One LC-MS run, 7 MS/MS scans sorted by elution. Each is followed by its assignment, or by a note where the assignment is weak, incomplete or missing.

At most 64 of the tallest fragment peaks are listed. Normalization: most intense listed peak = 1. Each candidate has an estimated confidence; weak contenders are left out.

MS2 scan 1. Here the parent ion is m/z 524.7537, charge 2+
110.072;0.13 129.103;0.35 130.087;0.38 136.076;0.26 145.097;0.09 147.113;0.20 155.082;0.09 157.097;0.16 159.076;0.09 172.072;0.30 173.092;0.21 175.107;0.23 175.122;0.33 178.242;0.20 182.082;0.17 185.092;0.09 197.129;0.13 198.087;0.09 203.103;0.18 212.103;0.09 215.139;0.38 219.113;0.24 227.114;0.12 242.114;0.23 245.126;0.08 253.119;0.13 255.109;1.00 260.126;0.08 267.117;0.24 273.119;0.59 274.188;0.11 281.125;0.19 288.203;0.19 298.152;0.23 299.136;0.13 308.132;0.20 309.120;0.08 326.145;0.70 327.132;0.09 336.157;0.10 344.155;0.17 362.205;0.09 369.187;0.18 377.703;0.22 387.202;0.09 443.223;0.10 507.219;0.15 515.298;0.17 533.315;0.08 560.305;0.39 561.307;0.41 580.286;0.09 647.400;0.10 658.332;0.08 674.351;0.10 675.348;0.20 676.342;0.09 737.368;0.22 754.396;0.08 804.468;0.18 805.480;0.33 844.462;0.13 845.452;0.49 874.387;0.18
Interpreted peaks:
* 273.12 = y2-17
* 175.12 = y1
* 136.08 = immonium Y
* 267.12 = a2
* 377.70 = y6^2+
* 737.37 = y6-17
* 874.39 = b7
* 369.19 = y3-18
* 443.22 = y7^2+
* 387.20 = y3
* 754.40 = y6
Leading candidate: YMPNRPDR [40%]
Observed mass: 1047.493 Da
Looks chimeric with: TTGLNPTTNK (2+), giving y1 147.11, b2 203.10, b3 260.13, y3 362.21, y5 560.31, y6 674.35

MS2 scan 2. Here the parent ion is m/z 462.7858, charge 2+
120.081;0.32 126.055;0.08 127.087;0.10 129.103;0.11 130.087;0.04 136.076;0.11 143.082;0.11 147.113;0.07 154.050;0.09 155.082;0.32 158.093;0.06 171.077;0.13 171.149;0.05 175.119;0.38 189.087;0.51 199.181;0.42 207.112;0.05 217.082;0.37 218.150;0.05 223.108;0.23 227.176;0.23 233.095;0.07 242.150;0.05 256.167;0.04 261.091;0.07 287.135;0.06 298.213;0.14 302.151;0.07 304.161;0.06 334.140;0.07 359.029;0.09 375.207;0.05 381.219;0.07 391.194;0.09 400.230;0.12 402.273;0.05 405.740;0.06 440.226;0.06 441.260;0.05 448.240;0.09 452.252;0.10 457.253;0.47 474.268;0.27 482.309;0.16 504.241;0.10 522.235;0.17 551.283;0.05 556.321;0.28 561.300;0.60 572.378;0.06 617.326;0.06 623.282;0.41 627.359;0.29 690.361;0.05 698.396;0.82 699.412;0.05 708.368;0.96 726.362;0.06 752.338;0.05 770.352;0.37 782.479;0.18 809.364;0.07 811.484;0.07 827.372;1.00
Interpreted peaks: no assignments
Leading candidate: unknown
Observed mass: 923.557 Da

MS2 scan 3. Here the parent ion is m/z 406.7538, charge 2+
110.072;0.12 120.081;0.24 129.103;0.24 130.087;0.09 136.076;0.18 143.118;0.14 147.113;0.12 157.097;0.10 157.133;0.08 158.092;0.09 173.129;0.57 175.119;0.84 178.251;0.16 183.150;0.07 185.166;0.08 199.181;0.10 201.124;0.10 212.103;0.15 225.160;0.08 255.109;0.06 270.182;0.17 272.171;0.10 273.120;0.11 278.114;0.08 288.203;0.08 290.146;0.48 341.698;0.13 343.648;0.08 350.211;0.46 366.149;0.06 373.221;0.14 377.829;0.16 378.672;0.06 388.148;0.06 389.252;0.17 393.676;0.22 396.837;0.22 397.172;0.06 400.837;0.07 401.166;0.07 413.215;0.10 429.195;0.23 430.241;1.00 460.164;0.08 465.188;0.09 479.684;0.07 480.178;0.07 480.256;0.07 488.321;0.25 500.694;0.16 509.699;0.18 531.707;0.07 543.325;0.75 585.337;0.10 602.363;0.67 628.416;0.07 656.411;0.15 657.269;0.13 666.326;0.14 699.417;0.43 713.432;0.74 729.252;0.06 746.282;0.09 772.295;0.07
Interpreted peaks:
* 430.24 = y4
* 175.12 = y1
* 543.33 = y5
* 713.43 = y7
* 129.10 = a2
* 270.18 = b3
* 656.41 = y6
* 373.22 = y3
* 413.22 = y4-17
* 157.10 = b2
* 158.09 = y1-17
Leading candidate: VGLLGPTR [95%]
Molecular formula: C36H65N11O10 | Precursor mass error: +1.8 ppm | Intensity explained: 35% | Backbone bonds with an ion: 6 of 7 | Observed mass: 811.493 Da
Looks chimeric with: IPNVTIR (2+), giving y2 288.20, y3 389.25, y4 488.32, y5 602.36, y6 699.42

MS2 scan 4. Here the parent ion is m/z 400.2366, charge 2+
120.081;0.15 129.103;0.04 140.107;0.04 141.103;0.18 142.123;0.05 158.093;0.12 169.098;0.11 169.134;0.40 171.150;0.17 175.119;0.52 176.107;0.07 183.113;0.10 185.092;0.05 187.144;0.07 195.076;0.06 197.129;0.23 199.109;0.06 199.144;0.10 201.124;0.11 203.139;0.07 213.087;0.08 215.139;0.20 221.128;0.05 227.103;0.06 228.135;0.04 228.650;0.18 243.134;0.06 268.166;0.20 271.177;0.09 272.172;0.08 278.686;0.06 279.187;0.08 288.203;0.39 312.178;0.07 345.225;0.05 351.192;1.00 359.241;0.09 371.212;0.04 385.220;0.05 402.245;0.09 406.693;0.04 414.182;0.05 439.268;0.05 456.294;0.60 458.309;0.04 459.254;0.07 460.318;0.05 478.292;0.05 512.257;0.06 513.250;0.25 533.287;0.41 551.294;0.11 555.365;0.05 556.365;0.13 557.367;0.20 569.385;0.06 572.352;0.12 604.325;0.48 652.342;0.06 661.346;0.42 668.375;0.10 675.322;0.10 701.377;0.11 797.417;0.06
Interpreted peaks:
* 456.29 = y4
* 175.12 = y1
* 288.20 = y2
* 228.65 = y4^2+
* 158.09 = y1-17
* 359.24 = y3
* 271.18 = y2-17
* 213.09 = b2-18
* 439.27 = y4-17
Leading candidate: ETIPALR [95%]
Molecular formula: C35H62N10O11 | Precursor mass error: -1.6 ppm | Intensity explained: 23% | Backbone bonds with an ion: 4 of 6 | Observed mass: 798.459 Da

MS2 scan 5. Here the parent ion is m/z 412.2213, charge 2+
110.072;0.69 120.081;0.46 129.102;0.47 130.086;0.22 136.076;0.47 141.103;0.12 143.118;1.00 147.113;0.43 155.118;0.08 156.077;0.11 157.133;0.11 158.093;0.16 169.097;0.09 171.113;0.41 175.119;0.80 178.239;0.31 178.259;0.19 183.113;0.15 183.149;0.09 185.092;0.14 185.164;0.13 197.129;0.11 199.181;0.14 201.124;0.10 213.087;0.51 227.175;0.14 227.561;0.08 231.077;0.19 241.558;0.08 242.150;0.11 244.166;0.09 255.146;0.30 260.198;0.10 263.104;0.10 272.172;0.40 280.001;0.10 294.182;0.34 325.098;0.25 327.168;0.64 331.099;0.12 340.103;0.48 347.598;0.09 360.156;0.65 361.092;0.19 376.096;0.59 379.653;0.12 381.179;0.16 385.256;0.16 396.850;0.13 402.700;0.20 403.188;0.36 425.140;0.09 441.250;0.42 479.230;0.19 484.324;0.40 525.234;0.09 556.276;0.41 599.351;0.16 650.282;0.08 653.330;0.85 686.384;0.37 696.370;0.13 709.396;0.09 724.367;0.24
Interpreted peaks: no assignments
Leading candidate: unknown
Observed mass: 822.428 Da

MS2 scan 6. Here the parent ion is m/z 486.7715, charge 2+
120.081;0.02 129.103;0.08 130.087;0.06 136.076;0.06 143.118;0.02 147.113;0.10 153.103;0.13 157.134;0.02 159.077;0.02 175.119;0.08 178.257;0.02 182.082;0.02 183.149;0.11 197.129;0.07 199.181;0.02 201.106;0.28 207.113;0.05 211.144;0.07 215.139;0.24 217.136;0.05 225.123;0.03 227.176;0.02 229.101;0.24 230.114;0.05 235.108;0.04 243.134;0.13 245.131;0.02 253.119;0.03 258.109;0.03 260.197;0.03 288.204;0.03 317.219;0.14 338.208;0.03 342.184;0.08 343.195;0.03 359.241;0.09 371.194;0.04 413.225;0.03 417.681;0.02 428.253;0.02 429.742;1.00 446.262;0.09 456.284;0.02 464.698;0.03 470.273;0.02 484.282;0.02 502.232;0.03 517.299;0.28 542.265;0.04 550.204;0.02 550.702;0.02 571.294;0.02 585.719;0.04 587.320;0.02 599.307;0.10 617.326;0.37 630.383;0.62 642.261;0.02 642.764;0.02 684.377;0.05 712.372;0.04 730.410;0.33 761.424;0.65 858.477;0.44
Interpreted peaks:
* 617.33 = y5
* 730.41 = y6
* 215.14 = a2
* 243.13 = b2
* 359.24 = y3
* 175.12 = y1
* 225.12 = b2-18
* 288.20 = y2
* 338.21 = b3-18
* 470.27 = y4-18
Leading candidate: ELLEEALR [80%]
Observed mass: 971.528 Da
Looks chimeric with: IPMIAEGLK (2+), giving y1 147.11, b2 211.14, y2 260.20, y3 317.22, b3 342.18, y4 446.26, y5 517.30, y6 630.38, b7 712.37, y7 761.42, y8 858.48

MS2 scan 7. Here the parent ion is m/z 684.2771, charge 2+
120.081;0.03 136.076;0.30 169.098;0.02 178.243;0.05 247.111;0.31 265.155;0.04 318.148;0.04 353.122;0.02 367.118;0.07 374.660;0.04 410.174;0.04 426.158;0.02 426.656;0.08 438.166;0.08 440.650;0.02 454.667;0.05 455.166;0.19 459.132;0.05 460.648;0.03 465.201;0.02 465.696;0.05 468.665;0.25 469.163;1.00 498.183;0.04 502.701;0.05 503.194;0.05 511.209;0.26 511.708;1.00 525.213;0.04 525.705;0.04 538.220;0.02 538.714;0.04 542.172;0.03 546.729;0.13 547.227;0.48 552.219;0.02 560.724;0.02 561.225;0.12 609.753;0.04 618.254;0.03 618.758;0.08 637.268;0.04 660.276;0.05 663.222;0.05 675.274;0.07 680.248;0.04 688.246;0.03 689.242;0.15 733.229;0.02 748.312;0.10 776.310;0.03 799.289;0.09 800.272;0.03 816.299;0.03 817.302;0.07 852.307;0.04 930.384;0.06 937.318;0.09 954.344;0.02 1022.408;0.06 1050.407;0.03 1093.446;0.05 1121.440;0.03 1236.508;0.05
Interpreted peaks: no assignments
Leading candidate: not identified
Observed mass: 1366.540 Da

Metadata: The biological source of the sample is Moorella thermoacetica ATCC 39073. Proteins extracted with 1% SDS and 8 M urea, sonicated, trypsin digested, C18 spin column cleanup; EASY-nano-LC 1200 coupled to Orbitrap Fusion Lumos, DDA, label-free. Conditions of this sample: strain: ATCC 39073. The peptides come from proteins digested with trypsin. The measurements used Orbitrap Fusion Lumos as the mass spectrometer and HCD for fragmentation.